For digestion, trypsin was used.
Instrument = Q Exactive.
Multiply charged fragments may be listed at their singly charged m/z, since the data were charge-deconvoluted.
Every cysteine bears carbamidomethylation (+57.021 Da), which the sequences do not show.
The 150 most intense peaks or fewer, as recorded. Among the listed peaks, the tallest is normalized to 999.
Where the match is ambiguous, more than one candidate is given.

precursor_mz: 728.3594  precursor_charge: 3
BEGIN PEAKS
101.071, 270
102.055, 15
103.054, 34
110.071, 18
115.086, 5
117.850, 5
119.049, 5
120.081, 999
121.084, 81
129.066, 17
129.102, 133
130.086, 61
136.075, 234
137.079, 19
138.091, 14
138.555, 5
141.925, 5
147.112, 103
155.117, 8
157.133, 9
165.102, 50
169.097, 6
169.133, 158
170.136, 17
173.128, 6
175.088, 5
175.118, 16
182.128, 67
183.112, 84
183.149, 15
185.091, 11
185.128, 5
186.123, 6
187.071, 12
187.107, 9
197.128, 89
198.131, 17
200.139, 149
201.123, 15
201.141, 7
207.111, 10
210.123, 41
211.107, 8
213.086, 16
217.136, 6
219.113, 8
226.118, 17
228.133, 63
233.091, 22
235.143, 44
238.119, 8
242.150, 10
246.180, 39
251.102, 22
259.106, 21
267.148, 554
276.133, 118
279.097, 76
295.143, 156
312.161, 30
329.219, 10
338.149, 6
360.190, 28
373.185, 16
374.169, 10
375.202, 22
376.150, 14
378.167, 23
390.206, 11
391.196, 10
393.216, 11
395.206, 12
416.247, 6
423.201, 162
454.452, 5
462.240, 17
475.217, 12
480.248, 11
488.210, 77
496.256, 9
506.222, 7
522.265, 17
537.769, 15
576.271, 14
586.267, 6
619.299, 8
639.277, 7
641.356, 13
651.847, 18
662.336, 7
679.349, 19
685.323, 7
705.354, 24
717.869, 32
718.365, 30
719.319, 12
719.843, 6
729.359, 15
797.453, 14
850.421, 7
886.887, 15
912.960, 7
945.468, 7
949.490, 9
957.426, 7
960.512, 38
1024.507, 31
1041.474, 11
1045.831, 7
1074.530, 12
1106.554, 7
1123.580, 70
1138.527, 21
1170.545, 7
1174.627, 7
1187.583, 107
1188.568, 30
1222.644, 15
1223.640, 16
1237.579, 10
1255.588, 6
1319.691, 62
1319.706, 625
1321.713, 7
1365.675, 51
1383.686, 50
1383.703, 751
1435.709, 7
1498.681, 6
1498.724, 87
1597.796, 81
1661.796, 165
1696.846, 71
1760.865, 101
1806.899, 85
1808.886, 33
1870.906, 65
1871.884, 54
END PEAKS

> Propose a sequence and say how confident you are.
FFQVYDPVYYRPQSM[Oxidation]VK
Probability: 99%

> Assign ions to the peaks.
147.11 [y1]; 246.18 [y2]; 393.22 [y3]; 480.25 [y4]; 705.35 [y6]; 1187.58 [y9]; 1383.70 [y11]; 1498.72 [y12]; 1661.80 [y13]; 1760.87 [y14]; 295.14 [b2]; 423.20 [b3]; 522.27 [b4]; 129.10 [y1-H2O]; 130.09 [y1-NH3]; 329.22 [y3-CH4SO]; 375.20 [y3-H2O]; 416.25 [y4-CH4SO]; 462.24 [y4-H2O]; 641.36 [y6-CH4SO]; 1123.58 [y9-CH4SO]; 1170.55 [y9-NH3]; 1319.71 [y11-CH4SO]; 1597.80 [y13-CH4SO]; 1870.91 [y15-H2O]; 1871.88 [y15-NH3]; 267.15 [a2]; 395.21 [a3]; 169.13 [internal PV-CO]; 185.09 [internal DP-CO]; 197.13 [internal PV]; 200.14 [internal QV-CO]; 213.09 [internal DP]; 226.12 [internal PQ]; 228.13 [internal QV]; 251.10 [internal YD-CO]; 276.13 [internal FQ]; 279.10 [internal YD]; 360.19 [internal PVY]; 376.15 [internal YDP]; 378.17 [internal VYD]; 391.20 [internal QVY]; 475.22 [internal VYDP]; 506.22 [internal QVYD]; 679.35 [internal PVYYR]; 101.07 [imm(Q)]; 120.08 [imm(F)]; 136.08 [imm(Y)]; 121.08 [imm(F) iso1]; 137.08 [imm(Y) iso1]; 170.14 [internal PV-CO iso1]; 198.13 [internal PV iso1]; 201.14 [internal QV-CO iso1]

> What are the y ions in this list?
y1, y2, y3, y4, y6, y9, y11, y12, y13 and y14.

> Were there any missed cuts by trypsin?
There are none.

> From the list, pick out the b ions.
b2, b3 and b4.

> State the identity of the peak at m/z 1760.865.
m/z: 1760.865 | Ion: y14 | Description: the last 14 residues (VYDPVYYRPQSMVK), charge 1+